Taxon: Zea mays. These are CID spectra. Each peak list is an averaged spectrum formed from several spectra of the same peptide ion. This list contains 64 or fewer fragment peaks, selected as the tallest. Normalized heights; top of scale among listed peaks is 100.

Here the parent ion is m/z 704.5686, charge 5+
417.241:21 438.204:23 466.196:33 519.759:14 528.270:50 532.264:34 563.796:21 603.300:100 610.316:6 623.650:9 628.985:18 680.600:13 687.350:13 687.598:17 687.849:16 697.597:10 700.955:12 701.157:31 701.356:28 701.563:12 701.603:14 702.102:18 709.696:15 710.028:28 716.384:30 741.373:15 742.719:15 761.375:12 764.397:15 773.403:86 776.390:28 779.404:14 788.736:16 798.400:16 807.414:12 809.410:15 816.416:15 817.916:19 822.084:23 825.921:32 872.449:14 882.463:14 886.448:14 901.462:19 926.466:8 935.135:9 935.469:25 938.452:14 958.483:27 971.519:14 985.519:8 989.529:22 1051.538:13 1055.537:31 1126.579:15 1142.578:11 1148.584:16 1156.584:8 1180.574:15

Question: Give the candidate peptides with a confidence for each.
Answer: AAADHPLLTVHPQEAVPHLEVHTPGQGLADIER, near certain, 99%

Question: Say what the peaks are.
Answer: 417.241: y3, 438.204: a5, 466.196: b5, 519.759: y10-NH3++, 528.270: y10++, 532.264: y4, 563.796: b11++, 603.300: y5, 623.650: y17+++, 628.985: b18+++, 687.849: y13-H2O++, 700.955: prec-H2O^5, 701.157: prec-NH3^5, 701.356: prec-NH3^5 13C, 701.563: prec-NH3^5 13C2, 709.696: b20+++, 710.028: b20+++ 13C, 716.384: y6, 742.719: b21+++, 761.375: y14++, 773.403: y7, 776.390: b15++, 798.400: y22+++, 809.410: y15-NH3++, 817.916: y15++, 822.084: b23+++, 825.921: b16++, 872.449: b9-H2O, 886.448: y16++, 901.462: y8, 926.466: y17-NH3++, 935.135: b27+++, 935.469: b27+++ 13C, 958.483: y9, 971.519: b10-H2O, 989.529: b10, 1055.537: y10, 1126.579: b11, 1156.584: y11

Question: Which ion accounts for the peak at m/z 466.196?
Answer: That peak, m/z 466.196, is b5: the first 5 residues (AAADH), charge 1+.

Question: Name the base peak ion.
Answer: That peak, m/z 603.300, is y5: the last 5 residues (ADIER), charge 1+.